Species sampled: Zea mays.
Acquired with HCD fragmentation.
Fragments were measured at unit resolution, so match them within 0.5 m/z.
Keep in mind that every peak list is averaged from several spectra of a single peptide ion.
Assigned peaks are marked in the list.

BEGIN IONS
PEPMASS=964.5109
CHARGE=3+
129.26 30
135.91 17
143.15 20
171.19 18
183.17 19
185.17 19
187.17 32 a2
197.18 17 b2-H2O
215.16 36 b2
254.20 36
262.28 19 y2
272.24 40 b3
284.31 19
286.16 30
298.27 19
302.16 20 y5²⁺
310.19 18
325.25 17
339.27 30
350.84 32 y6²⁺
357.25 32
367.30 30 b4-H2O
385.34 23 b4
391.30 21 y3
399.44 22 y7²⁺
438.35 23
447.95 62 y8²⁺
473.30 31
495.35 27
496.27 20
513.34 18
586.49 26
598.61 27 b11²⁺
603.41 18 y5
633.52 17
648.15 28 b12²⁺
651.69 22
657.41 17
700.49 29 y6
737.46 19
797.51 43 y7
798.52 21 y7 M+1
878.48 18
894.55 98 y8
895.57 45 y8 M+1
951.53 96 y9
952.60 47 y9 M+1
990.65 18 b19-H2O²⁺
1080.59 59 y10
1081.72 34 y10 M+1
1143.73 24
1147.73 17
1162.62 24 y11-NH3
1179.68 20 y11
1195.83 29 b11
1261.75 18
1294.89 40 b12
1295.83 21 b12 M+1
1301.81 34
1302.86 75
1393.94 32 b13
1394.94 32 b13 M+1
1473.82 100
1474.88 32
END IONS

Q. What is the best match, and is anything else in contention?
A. TLGLLLLRGEEVVSMTVEGPPPPDESR
Conf.: 99%

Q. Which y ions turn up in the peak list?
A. y2, y3, y5, y6, y7, y8, y9, y10 and y11.

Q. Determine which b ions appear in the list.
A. b2, b3, b4, b11, b12 and b13.

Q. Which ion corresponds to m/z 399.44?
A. m/z 399.44, ion y7²⁺, the last 7 residues (PPPDESR), charge 2+.